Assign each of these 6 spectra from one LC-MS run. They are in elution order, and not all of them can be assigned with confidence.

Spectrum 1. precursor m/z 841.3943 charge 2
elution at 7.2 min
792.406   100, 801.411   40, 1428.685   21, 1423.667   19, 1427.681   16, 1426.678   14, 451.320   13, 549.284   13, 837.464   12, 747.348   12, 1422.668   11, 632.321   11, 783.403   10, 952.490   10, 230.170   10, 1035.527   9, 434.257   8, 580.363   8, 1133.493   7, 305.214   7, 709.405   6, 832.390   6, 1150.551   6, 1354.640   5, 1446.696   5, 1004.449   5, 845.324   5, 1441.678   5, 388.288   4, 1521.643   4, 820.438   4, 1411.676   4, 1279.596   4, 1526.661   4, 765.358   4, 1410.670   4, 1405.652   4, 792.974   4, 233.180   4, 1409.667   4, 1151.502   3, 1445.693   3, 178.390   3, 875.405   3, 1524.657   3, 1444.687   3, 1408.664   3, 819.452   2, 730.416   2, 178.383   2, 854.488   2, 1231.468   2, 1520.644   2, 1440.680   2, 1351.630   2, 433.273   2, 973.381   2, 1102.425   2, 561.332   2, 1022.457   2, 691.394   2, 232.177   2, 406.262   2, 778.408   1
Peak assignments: 451.320: y1, 580.363: y2, 709.405: y3, 837.464: y4, 952.490: y5, 434.257: b1, 549.284: b2, 845.324: b4, 973.381: b5, 1102.425: b6, 1231.468: b7, 691.394: y3-H2O, 819.452: y4-H2O, 820.438: y4-NH3, 1035.527: y6-H3PO4, 1150.551: y7-H3PO4, 632.321: b3-H3PO4, 747.348: b4-H3PO4, 875.405: b5-H3PO4, 1004.449: b6-H3PO4, 406.262: a1, 792.406: precursor-H3PO4 2+, 832.390: precursor-H2O 2+, 305.214: tag ion
Best match: [+304.2071]-EDT[+79.9663]DQEEK[+304.2071] (confident, 99%)
Mass error: -0.0 ppm; Bond coverage: 7 of 7; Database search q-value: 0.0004; Protein: PC4 and SFRS1-interacting protein (Psip1, Q99JF8); Order not shown by the fragments: none

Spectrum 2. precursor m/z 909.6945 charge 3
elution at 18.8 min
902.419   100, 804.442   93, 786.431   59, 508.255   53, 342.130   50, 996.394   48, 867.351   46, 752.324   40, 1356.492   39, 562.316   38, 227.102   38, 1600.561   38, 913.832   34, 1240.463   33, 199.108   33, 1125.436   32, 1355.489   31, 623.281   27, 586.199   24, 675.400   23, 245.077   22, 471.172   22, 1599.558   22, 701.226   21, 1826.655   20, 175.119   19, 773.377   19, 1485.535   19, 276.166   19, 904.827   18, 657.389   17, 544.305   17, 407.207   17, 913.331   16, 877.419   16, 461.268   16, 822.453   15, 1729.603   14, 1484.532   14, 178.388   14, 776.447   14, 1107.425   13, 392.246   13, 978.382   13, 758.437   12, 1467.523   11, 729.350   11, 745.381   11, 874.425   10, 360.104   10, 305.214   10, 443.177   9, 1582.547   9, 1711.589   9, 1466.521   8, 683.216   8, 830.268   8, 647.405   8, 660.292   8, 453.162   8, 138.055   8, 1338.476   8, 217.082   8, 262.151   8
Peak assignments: 175.119: y1, 276.166: y2, 407.207: y3, 508.255: y4, 623.281: y5, 752.324: y6, 867.351: y7, 996.394: y8, 1125.436: y9, 1240.463: y10, 1355.489: y11, 1484.532: y12, 1599.558: y13, 913.331: y15 2+, 392.246: b1, 660.292: b3, 773.377: b4, 902.419: b5, 978.382: y8-H2O, 1107.425: y9-H2O, 1466.521: y12-H2O, 1711.589: y14-NH3, 461.268: b2-H3PO4, 562.316: b3-H3PO4, 675.400: b4-H3PO4, 804.442: b5-H3PO4, 745.381: a4, 874.425: a5, 199.108: EP-CO internal, 217.082: DT internal, 227.102: EP internal, 245.077: ED internal, 342.130: PED internal, 360.104: DED internal, 471.172: EPED internal, 586.199: PEDED internal, 701.226: PEDEDD internal, 305.214: tag ion, 913.832: y15 2+ 13C, 1356.492: y11 13C, 1467.523: y12-H2O 13C, 1485.535: y12 13C, 1600.561: y13 13C
Best match: [+304.2071]-SS[+79.9663]TLEPEDEDDEEDEDTMTR (likely, 80%); [+304.2071]-SST[+79.9663]LEPEDEDDEEDEDTMTR (unlikely, 15%)
The doubt is over which residue is modified.
Protein: Protein eva-1 homolog B (Eva1b, Q8K2Y3)

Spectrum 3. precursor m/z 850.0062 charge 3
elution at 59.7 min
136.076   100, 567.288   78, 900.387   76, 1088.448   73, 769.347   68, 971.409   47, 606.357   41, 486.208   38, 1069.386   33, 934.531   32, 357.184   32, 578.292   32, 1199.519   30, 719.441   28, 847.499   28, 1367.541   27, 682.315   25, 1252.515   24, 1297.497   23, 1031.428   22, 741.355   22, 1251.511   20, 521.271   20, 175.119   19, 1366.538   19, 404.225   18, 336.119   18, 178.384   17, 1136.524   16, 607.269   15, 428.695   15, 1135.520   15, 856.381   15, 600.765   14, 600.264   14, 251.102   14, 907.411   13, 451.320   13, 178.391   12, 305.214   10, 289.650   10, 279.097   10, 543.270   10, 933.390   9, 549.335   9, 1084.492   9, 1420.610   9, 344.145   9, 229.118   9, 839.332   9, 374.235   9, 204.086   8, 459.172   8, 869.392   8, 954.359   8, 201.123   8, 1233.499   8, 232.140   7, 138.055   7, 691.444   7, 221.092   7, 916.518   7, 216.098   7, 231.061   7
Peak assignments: 175.119: y1, 404.225: y4, 567.288: y5, 682.315: y6, 769.347: y7, 900.387: y8, 1031.428: y9, 1088.448: y10, 1251.511: y11, 1366.538: y12, 839.332: b4, 954.359: b5, 1069.386: b6, 1297.497: b8, 1233.499: y11-H2O, 521.271: b2-H3PO4, 578.292: b3-H3PO4, 741.355: b4-H3PO4, 856.381: b5-H3PO4, 971.409: b6-H3PO4, 1084.492: b7-H3PO4, 1199.519: b8-H3PO4, 201.123: DL-CO internal, 221.092: GY internal, 229.118: DL internal, 231.061: DD internal, 251.102: YD-CO internal, 279.097: YD internal, 336.119: GYD internal, 344.145: DDL internal, 459.172: DDLD internal, 136.076: Y immonium, 305.214: tag ion, 1252.515: y11 13C, 1367.541: y12 13C
Best match: [+304.2071]-S[+79.9663]M[+15.9949]GYDDLDYGMMSDYGTAR (confident, 99%)
Mass error: +0.1 ppm; Bond coverage: 13 of 18; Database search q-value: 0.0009; Order not shown by the fragments: S1-Y4, G16-A18

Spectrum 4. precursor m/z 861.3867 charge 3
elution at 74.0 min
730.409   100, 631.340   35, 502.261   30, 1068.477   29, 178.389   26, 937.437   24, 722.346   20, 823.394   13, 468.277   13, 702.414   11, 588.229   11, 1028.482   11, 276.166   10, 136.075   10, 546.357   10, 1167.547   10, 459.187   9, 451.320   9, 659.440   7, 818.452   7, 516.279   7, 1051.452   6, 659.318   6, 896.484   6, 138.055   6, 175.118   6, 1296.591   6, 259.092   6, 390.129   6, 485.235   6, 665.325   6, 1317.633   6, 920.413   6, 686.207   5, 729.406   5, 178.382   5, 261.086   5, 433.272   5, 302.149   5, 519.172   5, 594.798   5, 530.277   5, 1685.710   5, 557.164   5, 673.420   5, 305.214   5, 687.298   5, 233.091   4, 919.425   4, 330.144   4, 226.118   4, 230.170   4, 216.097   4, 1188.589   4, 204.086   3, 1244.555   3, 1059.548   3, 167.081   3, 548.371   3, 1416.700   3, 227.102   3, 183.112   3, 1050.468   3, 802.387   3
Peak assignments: 175.118: y1, 276.166: y2, 502.261: y4, 665.325: y5, 722.346: y6, 823.394: y7, 937.437: y8, 1068.477: y9, 1167.547: y10, 1296.591: y11, 468.277: b1, 631.340: b2, 730.409: b3, 485.235: y4-NH3, 919.425: y8-H2O, 920.413: y8-NH3, 1050.468: y9-H2O, 1051.452: y9-NH3, 896.484: b5-H3PO4, 1059.548: b6-H3PO4, 1188.589: b7-H3PO4, 1317.633: b8-H3PO4, 1416.700: b9-H3PO4, 702.414: a3, 216.097: NT internal, 227.102: PE internal, 259.092: EE internal, 557.164: PS[+79.9663]YE internal, 686.207: PS[+79.9663]YEE internal, 136.075: Y immonium, 305.214: tag ion
Best match: [+304.2071]-YYVPS[+79.9663]YEEVMNTGYPETR (confident, 99%)
Mass error: -1.0 ppm; Bond coverage: 13 of 17; Protein: Transmembrane protein 51 (Tmem51, Q99LG1); Order not shown by the fragments: P4-E7, P15-E16

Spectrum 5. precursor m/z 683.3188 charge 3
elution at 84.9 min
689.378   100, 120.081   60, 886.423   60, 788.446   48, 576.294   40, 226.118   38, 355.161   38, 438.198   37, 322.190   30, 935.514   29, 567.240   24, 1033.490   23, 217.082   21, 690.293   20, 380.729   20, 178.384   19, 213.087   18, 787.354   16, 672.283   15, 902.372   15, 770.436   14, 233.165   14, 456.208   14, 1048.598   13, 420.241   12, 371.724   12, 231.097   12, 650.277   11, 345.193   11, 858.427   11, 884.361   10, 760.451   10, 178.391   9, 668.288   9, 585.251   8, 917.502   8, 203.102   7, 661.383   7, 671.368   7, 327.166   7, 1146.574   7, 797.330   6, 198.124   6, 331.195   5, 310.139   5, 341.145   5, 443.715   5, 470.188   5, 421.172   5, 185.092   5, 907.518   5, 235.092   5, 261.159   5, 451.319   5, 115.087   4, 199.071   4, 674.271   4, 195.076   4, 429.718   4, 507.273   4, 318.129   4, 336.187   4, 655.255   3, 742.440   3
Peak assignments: 235.092: y2, 690.293: y6, 902.372: y8, 420.241: b1, 507.273: b2, 674.271: b3, 787.354: b4, 886.423: b5, 1033.490: b6, 1146.574: b7, 217.082: y2-H2O, 318.129: y3-H2O, 672.283: y6-H2O, 884.361: y8-H2O, 576.294: b3-H3PO4, 689.378: b4-H3PO4, 788.446: b5-H3PO4, 935.514: b6-H3PO4, 1048.598: b7-H3PO4, 858.427: a5, 185.092: PD-CO internal, 198.124: PQ-CO internal, 203.102: ET-CO internal, 213.087: PD internal, 226.118: PQ internal, 231.097: ET internal, 233.165: FL-CO internal, 261.159: FL internal, 310.139: PDP internal, 341.145: DPQ internal, 355.161: PQE internal, 438.198: PDPQ internal, 456.208: PQET internal, 470.188: DPQE internal, 567.240: PDPQE internal, 585.251: PQETE internal, 668.288: PDPQET internal, 120.081: F immonium
Best match: [+304.2071]-DSS[+79.9663]LVFLPDPQETES (probable, 95%); [+304.2071]-DS[+79.9663]SLVFLPDPQETES (unlikely, 5%)
The doubt is over which residue is modified.
Mass error: -0.7 ppm; Bond coverage: 9 of 14; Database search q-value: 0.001; Protein: Organic solute transporter subunit beta (Slc51b, Q80WK2); Order not shown by the fragments: P8-D9, P10-T13, E14-S15

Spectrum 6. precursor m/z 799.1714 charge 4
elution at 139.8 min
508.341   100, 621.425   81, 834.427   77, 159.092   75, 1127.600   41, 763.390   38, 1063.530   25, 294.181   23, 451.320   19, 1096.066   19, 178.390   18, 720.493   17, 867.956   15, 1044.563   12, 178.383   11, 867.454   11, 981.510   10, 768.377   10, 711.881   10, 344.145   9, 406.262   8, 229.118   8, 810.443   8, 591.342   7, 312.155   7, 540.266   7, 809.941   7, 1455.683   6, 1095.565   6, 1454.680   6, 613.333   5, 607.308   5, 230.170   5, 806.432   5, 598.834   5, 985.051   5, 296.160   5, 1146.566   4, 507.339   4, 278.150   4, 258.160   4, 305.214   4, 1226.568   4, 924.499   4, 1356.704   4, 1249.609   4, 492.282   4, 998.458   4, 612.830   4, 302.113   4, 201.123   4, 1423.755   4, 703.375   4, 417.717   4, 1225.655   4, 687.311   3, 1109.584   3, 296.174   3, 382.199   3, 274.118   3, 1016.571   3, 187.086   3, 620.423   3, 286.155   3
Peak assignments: 451.320: y1, 508.341: y2, 621.425: y3, 720.493: y4, 985.051: y15 2+, 406.262: b1, 591.342: b3, 763.390: b5, 834.427: b6, 1044.563: b8, 1127.600: b9-H3PO4, 806.432: a6, 1016.571: a8, 201.123: DL-CO internal, 229.118: DL internal, 258.160: WV-CO internal, 274.118: DW-CO internal, 278.150: PPT-H2O internal, 286.155: WV internal, 296.160: PPT internal, 302.113: DW internal, 312.155: PVD internal, 344.145: DLD internal, 492.282: PPTPV internal, 540.266: PVDLD internal, 607.308: PPTPVD internal, 687.311: PLT[+79.9663]PPT internal, 159.092: W immonium, 305.214: tag ion
Best match: [+304.2071]-TGQGDAPLT[+79.9663]PPTPVDLDLDWVLGK[+304.2071] (probable, 85%)
Mass error: -1.3 ppm; Bond coverage: 10 of 23; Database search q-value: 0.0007; Protein: Phosphoribosylformylglycinamidine synthase (Pfas, Q5SUR0); Order not shown by the fragments: G2-Q3, G4-D5, P7-L8, P10-W20

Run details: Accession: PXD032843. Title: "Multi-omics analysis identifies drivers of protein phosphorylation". Biological source: Mus musculus. The study asks which genetic factors drive protein phosphorylation across genetically diverse mice. Heart, kidney and liver from one male and one female mouse of each of 58 Collaborative Cross strains were profiled for proteins, phosphopeptides and transcripts. Phosphorylation QTL were mapped and mediation analysis identified kinases and other regulators. Each run is a TMT multiplex of many mice. Experimental condition: strain: Collaborative Cross strains (mixed in multiplex); material: kidney; treatment: fasted 6 hours; extract: Fe-NTA phosphopeptide enrichment; multiplexed samples: male and female mice of 58 Collaborative Cross strains plus pooled reference. Protease for the digest: trypsin. Which fragmentation method? HCD.